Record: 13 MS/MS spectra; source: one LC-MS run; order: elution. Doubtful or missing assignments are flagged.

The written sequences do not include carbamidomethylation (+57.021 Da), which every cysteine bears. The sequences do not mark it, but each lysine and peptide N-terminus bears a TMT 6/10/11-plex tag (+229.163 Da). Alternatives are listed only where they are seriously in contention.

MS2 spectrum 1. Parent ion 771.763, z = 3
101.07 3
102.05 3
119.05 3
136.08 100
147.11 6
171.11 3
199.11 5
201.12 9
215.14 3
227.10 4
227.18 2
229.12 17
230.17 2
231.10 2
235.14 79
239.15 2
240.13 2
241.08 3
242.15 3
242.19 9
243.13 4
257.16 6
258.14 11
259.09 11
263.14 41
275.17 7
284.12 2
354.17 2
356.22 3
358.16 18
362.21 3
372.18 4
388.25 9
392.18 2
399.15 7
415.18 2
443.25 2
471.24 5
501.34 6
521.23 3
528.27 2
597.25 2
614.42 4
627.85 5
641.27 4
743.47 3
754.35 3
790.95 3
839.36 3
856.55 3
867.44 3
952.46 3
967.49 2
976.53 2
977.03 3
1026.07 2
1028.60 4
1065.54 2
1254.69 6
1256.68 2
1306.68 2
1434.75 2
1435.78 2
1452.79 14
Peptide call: KCSTSPLLEACAFLTR via the M+1 peak
How sure: 60%
Peaks accounted for: E immonium 102.05; cleaved tag 230.17; y8 967.49

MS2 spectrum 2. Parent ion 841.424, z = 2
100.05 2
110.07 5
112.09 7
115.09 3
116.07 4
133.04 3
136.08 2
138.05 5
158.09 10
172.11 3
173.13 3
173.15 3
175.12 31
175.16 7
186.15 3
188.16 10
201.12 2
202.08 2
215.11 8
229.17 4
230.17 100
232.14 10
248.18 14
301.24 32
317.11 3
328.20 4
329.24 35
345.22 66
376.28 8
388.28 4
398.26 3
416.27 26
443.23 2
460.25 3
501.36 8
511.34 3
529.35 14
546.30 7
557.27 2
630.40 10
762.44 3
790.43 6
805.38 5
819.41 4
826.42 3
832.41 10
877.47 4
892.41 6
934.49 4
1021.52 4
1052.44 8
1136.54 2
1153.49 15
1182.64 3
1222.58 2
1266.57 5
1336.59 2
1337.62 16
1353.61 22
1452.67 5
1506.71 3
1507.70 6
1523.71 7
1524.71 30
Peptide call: VSITCSGSSNN[Deamidated]IGR
How sure: 99%
Molecular formula: C64[13C]4H117N20[15N]O26S
Peaks accounted for: R-NH3 immonium 112.09; C(cam) immonium 133.04; y1-NH3 158.09; int SI-CO 173.13; y1 175.12; int SI 201.12; int SN 202.08; y2-NH3 215.11; cleaved tag 230.17; y2 232.14; a1 301.24; int SNN[Deamidated] 317.11; y3-NH3 328.20; b1 329.24; y3 345.22; a2 388.28; b2-H2O 398.26; b2 416.27; y4-NH3 443.23; y4 460.25; a3 501.36; b3-H2O 511.34; b3 529.35; y5-NH3 557.27; b4 630.40; a5 762.44; b5 790.43; y8 805.38; precursor-H2O(2+) 832.41; b6 877.47; y9 892.41; b7 934.49; b8 1021.52; y10 1052.44; y11 1153.49; y12 1266.57; b11 1337.62; y13 1353.61

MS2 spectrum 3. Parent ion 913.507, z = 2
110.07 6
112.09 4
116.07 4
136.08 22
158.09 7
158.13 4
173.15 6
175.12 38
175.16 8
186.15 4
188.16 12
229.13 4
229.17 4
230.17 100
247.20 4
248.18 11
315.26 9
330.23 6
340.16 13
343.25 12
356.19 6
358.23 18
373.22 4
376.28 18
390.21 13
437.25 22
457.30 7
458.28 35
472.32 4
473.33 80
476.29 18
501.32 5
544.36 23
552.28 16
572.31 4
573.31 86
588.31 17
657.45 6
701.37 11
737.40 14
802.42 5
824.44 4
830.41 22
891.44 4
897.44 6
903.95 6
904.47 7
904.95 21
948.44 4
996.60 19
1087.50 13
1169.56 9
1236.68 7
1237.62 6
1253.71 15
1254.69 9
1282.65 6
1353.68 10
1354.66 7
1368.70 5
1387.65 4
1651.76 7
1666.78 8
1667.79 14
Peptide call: LDN[Deamidated]QEPGGQIAPK
How sure: 99%
Molecular formula: C74[13C]8H134N18[15N]2O26
Protein match: Alpha-2-antiplasmin (SERPINF2, P28800)
Peaks accounted for: cleaved tag 230.17; a1 315.26; int PGGQ 340.16; b1 343.25; int GGQI 356.19; y1 376.28; b2 458.28; y2 473.33; y3 544.36; b3 573.31; y4 657.45; b4 701.37; a5 802.42; b5 830.41; y8 996.60; b9 1169.56; y10-NH3 1236.68; y10 1253.71; b10 1282.65; b11 1353.68

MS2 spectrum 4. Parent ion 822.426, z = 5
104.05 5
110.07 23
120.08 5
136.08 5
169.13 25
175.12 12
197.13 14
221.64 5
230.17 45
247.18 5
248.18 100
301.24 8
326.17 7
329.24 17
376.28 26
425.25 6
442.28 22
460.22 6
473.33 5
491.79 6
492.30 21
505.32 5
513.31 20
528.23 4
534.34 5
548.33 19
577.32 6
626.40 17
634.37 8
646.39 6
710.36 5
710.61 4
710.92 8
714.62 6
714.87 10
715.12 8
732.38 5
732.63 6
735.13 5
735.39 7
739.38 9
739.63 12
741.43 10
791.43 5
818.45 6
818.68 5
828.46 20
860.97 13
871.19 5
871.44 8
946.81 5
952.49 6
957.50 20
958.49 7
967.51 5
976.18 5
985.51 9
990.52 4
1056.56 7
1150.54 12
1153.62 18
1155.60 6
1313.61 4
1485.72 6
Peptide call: GGIVRSGTHTLPVEQGDM[Oxidation]QGHFSMSVPVESDIAPVAR via the M+1 peak
How sure: 40%
Runners-up: GGIVRSGTHTLPVEQGDMQGHFSM[Oxidation]SVPVESDIAPVAR via the M+1 peak (prob. 40%)
Protein match: Alpha-2-macroglobulin (A2M, Q7SIH1)
Peaks accounted for (top candidate): M immonium 104.05; H immonium 110.07; F immonium 120.08; y1 175.12; y4(2+) 221.64; cleaved tag 230.17; int PVE 326.17; y4-NH3 425.25; y4 442.28; y5 513.31; int PVESD 528.23; y11(2+) 577.32; y6 626.40; y7 741.43; y8 828.46; y9 957.50; b17(2+) 967.51; y10 1056.56; y11 1153.62

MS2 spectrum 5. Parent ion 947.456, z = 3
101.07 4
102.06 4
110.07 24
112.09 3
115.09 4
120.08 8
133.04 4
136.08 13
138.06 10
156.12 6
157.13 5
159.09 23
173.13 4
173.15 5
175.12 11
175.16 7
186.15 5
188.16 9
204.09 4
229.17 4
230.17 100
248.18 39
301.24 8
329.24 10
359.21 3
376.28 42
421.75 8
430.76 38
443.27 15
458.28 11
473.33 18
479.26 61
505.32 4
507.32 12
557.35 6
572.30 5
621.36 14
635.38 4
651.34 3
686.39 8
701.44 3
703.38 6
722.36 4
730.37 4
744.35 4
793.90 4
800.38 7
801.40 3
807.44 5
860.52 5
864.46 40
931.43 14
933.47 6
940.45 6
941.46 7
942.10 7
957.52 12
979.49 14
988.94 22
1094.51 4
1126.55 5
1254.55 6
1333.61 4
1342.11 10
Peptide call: VEVERN[Deamidated]GEWGTVCDNGWNMK via the M+1 peak
How sure: 85%
Molecular formula: C116[13C]8H189N31[15N]2O39S2
Protein match: CD5 molecule like (CD5L, A6QNW7)
Peaks accounted for: E immonium 102.06; R-NH3 immonium 112.09; C(cam) immonium 133.04; W immonium 159.09; cleaved tag 230.17; a1 301.24; b1 329.24; y1 376.28; b5(2+) 421.75; b2 458.28; b6(2+) 479.26; y2 507.32; b3 557.35; b8(2+) 572.30; y3 621.36; b4 686.39; b12(2+) 793.90; y4 807.44; y5 864.46; b14(2+) 931.43; precursor-NH3(3+) 941.46; b6 957.52; b8-NH3 1126.55

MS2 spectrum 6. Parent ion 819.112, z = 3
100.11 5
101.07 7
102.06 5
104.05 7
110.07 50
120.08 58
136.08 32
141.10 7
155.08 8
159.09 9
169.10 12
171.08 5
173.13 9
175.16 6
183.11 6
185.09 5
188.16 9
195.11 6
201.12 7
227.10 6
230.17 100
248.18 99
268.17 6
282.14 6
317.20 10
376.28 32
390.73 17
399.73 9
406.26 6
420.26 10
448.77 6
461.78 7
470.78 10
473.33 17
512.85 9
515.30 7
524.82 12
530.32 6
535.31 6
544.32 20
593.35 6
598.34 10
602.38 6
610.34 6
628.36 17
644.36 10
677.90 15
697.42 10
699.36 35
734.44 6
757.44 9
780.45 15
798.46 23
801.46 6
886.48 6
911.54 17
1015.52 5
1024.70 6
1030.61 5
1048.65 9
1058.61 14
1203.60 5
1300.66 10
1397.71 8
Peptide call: SPPSVTLFPPSTEELNGN[Ammonia-loss]K
How sure: 55%
Runners-up: SPPSVTLFPPSTEELN[Ammonia-loss]GNK (prob. 20%)
Peaks accounted for (top candidate): E immonium 102.06; F immonium 120.08; cleaved tag 230.17; int PPS 282.14; b1 317.20; y1 376.28; b4 598.34; y4 644.36; b5 697.42; y11(2+) 699.36; y5 757.44; b6-H2O 780.45; b6 798.46; y6 886.48; b7 911.54; y7 1015.52; a8 1030.61; b8 1058.61; y9 1203.60; y10 1300.66; y11 1397.71

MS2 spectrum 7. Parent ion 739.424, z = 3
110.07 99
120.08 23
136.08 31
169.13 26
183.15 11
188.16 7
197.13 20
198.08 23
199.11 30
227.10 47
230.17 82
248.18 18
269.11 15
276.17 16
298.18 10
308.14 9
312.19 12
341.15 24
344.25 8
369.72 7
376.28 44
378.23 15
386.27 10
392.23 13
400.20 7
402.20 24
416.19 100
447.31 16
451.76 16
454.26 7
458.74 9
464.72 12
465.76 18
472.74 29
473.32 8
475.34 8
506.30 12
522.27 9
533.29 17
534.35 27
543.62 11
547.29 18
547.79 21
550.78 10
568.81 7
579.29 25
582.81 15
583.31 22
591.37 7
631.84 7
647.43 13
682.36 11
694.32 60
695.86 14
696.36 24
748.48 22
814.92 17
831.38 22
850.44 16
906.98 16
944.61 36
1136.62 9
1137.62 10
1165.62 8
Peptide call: DSFDHLVGGIPVTLSAK via the M+2 peak
How sure: 99%
Molecular formula: C95[13C]8H166N22[15N]2O29
Protein match: Complement component 5 (C5, A0A0F6QMJ3)
Peaks accounted for: H immonium 110.07; F immonium 120.08; cleaved tag 230.17; int PVT 298.18; y1 376.28; b5(2+) 416.19; y2 447.31; b6(2+) 472.74; b7(2+) 522.27; y3 534.35; b8(2+) 550.78; b3 579.29; y4 647.43; b4 694.32; y5 748.48; b5 831.38

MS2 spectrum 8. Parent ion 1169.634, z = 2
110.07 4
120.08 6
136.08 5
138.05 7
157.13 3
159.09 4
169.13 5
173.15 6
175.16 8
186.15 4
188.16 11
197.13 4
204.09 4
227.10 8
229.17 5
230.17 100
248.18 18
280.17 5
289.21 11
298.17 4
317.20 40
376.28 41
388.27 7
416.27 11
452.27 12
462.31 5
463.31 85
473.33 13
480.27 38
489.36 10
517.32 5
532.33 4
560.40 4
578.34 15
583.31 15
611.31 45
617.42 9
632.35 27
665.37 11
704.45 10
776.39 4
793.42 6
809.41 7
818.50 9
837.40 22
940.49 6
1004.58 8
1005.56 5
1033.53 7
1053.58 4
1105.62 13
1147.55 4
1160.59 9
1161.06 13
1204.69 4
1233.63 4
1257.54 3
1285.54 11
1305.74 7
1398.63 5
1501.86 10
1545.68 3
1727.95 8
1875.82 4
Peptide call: SYMPEPVTVTWNSGALK
How sure: 99%
Molecular formula: C101[13C]8H170N22[15N]2O30S
Peaks accounted for: Y immonium 136.08; W immonium 159.09; int PV-CO 169.13; int PV 197.13; int PE 227.10; cleaved tag 230.17; int PVT-H2O 280.17; a1 289.21; int PVT 298.17; b1 317.20; y1 376.28; a2 452.27; b2 480.27; y2 489.36; a3 583.31; b3 611.31; y4 617.42; y5 704.45; a5 809.41; y6 818.50; b5 837.40; y7 1004.58; b7 1033.53; y8 1105.62; y9 1204.69; b9 1233.63; y10 1305.74; y12 1501.86; y14 1727.95

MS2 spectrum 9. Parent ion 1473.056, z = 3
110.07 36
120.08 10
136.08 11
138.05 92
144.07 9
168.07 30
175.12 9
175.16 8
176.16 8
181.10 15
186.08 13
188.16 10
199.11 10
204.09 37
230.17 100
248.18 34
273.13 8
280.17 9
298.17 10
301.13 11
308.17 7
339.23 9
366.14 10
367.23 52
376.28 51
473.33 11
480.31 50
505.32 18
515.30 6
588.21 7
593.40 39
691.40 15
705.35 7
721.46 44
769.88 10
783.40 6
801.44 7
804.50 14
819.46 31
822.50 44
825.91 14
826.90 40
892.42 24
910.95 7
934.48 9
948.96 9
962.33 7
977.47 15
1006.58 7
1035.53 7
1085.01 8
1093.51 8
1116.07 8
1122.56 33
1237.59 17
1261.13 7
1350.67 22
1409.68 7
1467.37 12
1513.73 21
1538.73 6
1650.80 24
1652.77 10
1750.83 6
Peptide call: HLIQTPSGCGEQ[Deamidated]NMIGMTPTVIAVHYLDSTDQWEK via the M+1 peak
How sure: 45%
Runners-up: HLIQTPSGCGEQN[Deamidated]MIGMTPTVIAVHYLDSTDQWEK via the M+1 peak (prob. 40%)
Peaks accounted for (top candidate): H immonium 110.07; Y immonium 136.08; int TP-H2O 181.10; int TP 199.11; cleaved tag 230.17; int HY-CO 273.13; int PTV-H2O 280.17; int PTV 298.17; int HY 301.13; int AVH 308.17; a1 339.23; b1 367.23; y1 376.28; b2 480.31; y2 505.32; int PSGCGE 588.21; b3 593.40; y3 691.40; b11(2+) 705.35; b4 721.46; b12(2+) 769.88; y4-H2O 801.44; b5-H2O 804.50; y4 819.46; b5 822.50; y11(2+) 825.91; b13(2+) 826.90; b14(2+) 892.42; y13(2+) 910.95; y5 934.48; b15(2+) 948.96; b16(2+) 977.47; b7 1006.58; y6 1035.53; b18-NH3(2+) 1085.01; b18(2+) 1093.51; y17(2+) 1116.07; y7 1122.56; y8 1237.59; y9 1350.67; b11 1409.68; y10 1513.73; b12 1538.73; y11 1650.80; b13 1652.77

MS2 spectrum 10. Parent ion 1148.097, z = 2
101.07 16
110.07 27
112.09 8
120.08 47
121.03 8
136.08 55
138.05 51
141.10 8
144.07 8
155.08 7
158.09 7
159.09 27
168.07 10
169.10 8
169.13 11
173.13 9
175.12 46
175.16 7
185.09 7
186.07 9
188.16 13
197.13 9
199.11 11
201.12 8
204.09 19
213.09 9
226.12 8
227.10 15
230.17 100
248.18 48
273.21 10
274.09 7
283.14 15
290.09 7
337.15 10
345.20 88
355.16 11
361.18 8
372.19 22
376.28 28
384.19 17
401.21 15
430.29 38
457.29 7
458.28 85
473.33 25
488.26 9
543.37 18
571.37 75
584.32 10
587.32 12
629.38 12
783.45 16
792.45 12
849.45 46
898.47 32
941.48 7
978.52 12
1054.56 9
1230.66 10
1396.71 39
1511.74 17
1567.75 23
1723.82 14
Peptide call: DLLPDN[Deamidated]GVYIDSFTLPER via the M+1 peak
How sure: 85%
Molecular formula: C101[13C]4H161N22[15N]O34
Protein match: Complement C3 (LOC528040, E1B805)
Peaks accounted for: R-NH3 immonium 112.09; F immonium 120.08; Y immonium 136.08; y1-NH3 158.09; y1 175.12; int PD-CO 185.09; int PE-CO 199.11; int PD 213.09; int PE 227.10; cleaved tag 230.17; b1 345.20; y3-NH3 384.19; y3 401.21; a2 430.29; b2 458.28; a3 543.37; b3 571.37; b5 783.45; y7 849.45; b6 898.47; b8 1054.56; y12 1396.71; y13 1511.74; y15 1723.82

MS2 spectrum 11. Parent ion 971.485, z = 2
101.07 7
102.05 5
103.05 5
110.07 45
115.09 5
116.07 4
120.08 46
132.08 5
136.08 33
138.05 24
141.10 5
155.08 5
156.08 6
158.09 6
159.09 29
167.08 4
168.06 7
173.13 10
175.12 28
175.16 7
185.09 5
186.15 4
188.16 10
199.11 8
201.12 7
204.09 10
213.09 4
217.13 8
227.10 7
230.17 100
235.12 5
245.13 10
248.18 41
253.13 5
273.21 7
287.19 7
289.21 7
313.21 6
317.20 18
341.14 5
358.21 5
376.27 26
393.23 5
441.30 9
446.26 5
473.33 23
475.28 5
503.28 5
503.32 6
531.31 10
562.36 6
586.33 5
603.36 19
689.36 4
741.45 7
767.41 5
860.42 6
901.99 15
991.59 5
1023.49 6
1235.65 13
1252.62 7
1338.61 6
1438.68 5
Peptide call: SWWGNYWEPFLAR via the M+1 peak
How sure: 99%
Molecular formula: C93[13C]4H126N21[15N]O21
Protein match: Coagulation factor V (F5, Q28107)
Peaks accounted for: E immonium 102.05; F immonium 120.08; Y immonium 136.08; y1-NH3 158.09; W immonium 159.09; y1 175.12; cleaved tag 230.17; a1 289.21; b1 317.20; int PFL 358.21; a2 475.28; b2 503.28; y5-NH3 586.33; y5 603.36; b3 689.36; b5 860.42; b6 1023.49; y10 1252.62; b8 1338.61; y11 1438.68

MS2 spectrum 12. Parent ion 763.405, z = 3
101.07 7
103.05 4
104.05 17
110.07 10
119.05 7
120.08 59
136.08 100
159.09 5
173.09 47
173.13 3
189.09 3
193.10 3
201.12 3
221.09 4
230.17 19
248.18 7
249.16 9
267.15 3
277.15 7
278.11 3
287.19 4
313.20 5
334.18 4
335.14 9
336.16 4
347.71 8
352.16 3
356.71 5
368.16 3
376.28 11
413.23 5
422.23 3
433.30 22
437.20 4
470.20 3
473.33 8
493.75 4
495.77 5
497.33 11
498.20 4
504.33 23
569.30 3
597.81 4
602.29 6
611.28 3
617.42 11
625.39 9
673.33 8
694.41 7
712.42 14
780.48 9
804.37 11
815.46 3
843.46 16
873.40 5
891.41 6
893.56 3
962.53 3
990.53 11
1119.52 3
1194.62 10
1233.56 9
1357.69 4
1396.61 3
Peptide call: GEADALNLDGGYIYTAGK via the M+2 peak
How sure: 45%
Runners-up: GEADALN[Deamidated]LDGGYIYTAGK via the M+1 peak (prob. 5%)
Peaks accounted for (top candidate): Y immonium 136.08; cleaved tag 230.17; int GGY 278.11; b1 287.19; int GYI 334.18; y1 376.28; y2 433.30; y3 504.33; b4 602.29; b5 673.33

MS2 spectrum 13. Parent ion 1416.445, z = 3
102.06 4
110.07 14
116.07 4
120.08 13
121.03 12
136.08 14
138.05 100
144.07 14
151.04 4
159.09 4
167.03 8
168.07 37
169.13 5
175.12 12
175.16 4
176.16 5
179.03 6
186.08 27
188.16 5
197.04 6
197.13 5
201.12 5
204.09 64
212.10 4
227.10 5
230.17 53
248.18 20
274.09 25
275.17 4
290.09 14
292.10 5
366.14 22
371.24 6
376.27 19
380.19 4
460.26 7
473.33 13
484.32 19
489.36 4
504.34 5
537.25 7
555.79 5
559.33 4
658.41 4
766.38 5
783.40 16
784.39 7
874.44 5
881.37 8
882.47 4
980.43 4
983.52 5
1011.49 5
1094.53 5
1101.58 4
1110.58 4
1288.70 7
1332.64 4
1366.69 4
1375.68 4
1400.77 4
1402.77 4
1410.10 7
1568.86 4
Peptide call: TEVSNNHVLIYLDKVTN[Deamidated]ETLTLTFTVLQDIPVR via the M+2 peak
How sure: 35%
Runners-up: TEVSNNHVLIYLDKVTNETLTLTFTVLQ[Deamidated]DIPVR via the M+2 peak (prob. 30%); TEVSNNHVLIYLDKVTNETLTLTFTVLQDIPVR via the M+3 peak (prob. 20%)
Peaks accounted for (top candidate): E immonium 102.06; H immonium 110.07; F immonium 120.08; Y immonium 136.08; y1 175.12; cleaved tag 230.17; y3 371.24; b2 460.26; y4 484.32; b8(2+) 555.79; b3 559.33; b6 874.44; b7 1011.49; b8 1110.58; precursor-NH3(3+) 1410.10

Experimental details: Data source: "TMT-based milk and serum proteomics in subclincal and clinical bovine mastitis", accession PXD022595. The sample analysed here came from Bos taurus. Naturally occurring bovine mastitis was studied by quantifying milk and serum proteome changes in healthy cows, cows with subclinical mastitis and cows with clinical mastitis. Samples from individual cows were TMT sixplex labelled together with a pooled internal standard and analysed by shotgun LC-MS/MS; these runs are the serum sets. Recorded for this sample: material: serum. The peptides result from digestion with trypsin. Measured on Q Exactive.